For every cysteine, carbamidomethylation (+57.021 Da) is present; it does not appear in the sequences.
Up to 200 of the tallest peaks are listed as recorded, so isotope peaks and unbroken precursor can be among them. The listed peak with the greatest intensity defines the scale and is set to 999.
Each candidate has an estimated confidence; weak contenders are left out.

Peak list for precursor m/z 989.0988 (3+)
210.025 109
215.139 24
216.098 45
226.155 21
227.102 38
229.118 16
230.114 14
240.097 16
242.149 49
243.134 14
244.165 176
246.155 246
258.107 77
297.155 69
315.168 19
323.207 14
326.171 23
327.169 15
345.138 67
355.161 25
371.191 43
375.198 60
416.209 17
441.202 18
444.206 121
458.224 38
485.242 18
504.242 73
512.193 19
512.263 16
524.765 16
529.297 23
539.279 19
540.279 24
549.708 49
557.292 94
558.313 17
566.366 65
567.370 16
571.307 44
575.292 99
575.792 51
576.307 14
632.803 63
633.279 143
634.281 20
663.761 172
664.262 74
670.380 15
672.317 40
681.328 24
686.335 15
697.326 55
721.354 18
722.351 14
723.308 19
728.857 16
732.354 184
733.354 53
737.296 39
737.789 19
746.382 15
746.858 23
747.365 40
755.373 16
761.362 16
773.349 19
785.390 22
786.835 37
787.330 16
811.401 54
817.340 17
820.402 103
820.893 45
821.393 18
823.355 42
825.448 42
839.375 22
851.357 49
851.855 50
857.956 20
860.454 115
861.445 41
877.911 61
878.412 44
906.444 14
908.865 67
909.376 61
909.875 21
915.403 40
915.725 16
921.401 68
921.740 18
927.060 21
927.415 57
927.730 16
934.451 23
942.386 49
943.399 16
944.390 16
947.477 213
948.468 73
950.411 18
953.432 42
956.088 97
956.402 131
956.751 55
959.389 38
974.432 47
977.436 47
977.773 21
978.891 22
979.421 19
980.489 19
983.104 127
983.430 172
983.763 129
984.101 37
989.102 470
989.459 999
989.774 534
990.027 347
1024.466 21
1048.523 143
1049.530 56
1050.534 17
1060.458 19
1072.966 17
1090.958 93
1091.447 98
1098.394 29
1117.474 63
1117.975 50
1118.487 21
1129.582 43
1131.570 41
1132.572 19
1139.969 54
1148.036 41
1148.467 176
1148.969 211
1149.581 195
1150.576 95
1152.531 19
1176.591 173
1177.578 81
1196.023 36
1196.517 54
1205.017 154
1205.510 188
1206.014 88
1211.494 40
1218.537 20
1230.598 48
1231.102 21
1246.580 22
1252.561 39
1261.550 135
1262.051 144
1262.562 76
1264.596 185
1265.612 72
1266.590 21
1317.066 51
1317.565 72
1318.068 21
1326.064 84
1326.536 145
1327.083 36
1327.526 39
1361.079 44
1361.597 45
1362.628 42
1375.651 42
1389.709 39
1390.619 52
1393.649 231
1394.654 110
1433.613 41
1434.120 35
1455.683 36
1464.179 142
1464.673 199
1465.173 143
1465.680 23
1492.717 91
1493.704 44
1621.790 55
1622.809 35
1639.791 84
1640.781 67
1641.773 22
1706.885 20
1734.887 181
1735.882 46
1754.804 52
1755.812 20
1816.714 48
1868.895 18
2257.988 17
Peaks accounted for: y2 (246.155) | y3 (375.198) | y4 (504.242) | y5 (633.279) | y6 (732.354) | y7 (860.454) | y8 (947.477) | y9 (1048.523) | y9^2+ (524.765) | y10 (1149.581) | y10^2+ (575.292) | y11 (1264.596) | y11^2+ (632.803) | y12 (1393.649) | y12^2+ (697.326) | y13 (1492.717) | y13^2+ (746.858) | y14 (1639.791) | y14^2+ (820.402) | y15 (1754.804) | y15^2+ (877.911) | y16^2+ (934.451) | y18^2+ (1090.958) | y19^2+ (1148.467) | y20^2+ (1205.017) | y21^2+ (1261.550) | y22^2+ (1326.064) | y24^2+ (1433.613) | b3 (315.168) | b4 (444.206) | b5 (557.292) | b6 (670.380) | b7 (785.390) | b9 (1098.394) | b10 (1211.494) | b11 (1326.536) | b15 (1816.714) | b19^2+ (1117.474) | y10-H2O (1131.570) | y11-H2O (1246.580) | y12-H2O (1375.651) | y14-H2O (1621.790) | y14-H2O^2+ (811.401) | y19-NH3^2+ (1139.969) | y20-H2O^2+ (1196.023) | y21-H2O^2+ (1252.561) | y22-H2O^2+ (1317.066) | b3-H2O (297.155) | b5-H2O (539.279) | b8-H2O (927.415) | a5 (529.297) | precursor-H2O^3+ (983.104) | precursor^3+ (989.102) | int(EL-CO) (215.139) | int(SQ) (216.098) | int(ID) (229.118) | int(QE-CO) (230.114) | int(QE-H2O) (240.097) | int(EL) (243.134) | int(QE) (258.107) | int(SQE) (345.138) | int(QEL) (371.191) | int(SQEL) (458.224) | y10^2+ isotope (575.792) | y5 isotope (634.281) | y6 isotope (733.354) | y13^2+ isotope (747.365) | y15^2+ isotope (878.412) | precursor-H2O^3+ isotope (983.430) | precursor-H2O^3+ 2nd isotope (983.763) | precursor-H2O^3+ 3rd isotope (984.101) | y9 isotope (1049.530) | y9 2nd isotope (1050.534) | b19^2+ isotope (1117.975) | y10-H2O isotope (1132.572) | y19^2+ isotope (1148.969) | y10 isotope (1150.576) | y20-H2O^2+ isotope (1196.517) | y20^2+ isotope (1205.510) | y20^2+ 2nd isotope (1206.014) | y21^2+ isotope (1262.051) | y21^2+ 2nd isotope (1262.562) | y22-H2O^2+ isotope (1317.565) | y22-H2O^2+ 2nd isotope (1318.068) | y12 isotope (1394.654) | y24^2+ isotope (1434.120) | y14 isotope (1640.781) | y14 2nd isotope (1641.773) | y15 isotope (1755.812)
Proposed peptide: VSQELIDCDIDFVEDTTSKVEEEAR, carrying a calcium ion in place of two protons (+37.947 Da) at an undetermined site
Match confidence: 90%
Protein match: IP13321p (Dmel\CG15784, Q9W4C1)
Residues: 20-44
Taxon: Drosophila melanogaster
Precursor neutral mass: 2964.275 Da

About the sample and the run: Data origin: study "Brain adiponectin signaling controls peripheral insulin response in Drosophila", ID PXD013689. The sample analysed here came from Drosophila melanogaster. Sample conditions: material: whole larvae lysate; extract: anti-Myc immunoprecipitation. Proteins were subjected to digestion with trypsin. What were the spectra measured on? Q Exactive.